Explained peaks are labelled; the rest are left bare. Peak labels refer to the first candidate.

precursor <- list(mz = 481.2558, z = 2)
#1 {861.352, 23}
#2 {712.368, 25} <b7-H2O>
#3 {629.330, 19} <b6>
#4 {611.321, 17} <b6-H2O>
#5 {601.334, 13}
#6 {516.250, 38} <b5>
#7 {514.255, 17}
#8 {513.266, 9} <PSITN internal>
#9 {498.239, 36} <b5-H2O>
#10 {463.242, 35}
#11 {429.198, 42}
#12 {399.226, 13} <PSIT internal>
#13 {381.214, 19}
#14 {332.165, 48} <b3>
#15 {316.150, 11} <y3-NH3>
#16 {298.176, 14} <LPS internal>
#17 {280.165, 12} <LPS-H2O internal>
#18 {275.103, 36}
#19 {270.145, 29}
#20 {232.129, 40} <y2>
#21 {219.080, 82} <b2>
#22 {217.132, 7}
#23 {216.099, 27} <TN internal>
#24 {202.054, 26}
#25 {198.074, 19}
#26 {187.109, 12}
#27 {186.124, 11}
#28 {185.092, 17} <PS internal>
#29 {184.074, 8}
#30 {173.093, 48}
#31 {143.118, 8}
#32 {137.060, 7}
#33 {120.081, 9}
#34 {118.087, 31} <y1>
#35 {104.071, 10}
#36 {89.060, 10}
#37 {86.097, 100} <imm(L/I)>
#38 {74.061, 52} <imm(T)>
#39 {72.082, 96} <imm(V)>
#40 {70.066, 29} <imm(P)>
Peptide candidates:
1) AM[Oxidation]LPSITNV | 99%
Matched intensity: 65%; Bond coverage: 6 of 8; From protein: Transformation/transcription domain-associated protein (TRRAP, Q9Y4A5); Residues: 2516-2524; Observed mass: 960.497 Da; Order not fixed by the main ion series: A1-M2, P4-S5

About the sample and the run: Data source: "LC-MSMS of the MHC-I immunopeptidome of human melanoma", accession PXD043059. organism=Homo sapiens. Conditions of this sample: extract: MHC class I immunoprecipitated peptides. Sample preparation did not include digestion with a protease. The instrument in this experiment was orbitrap.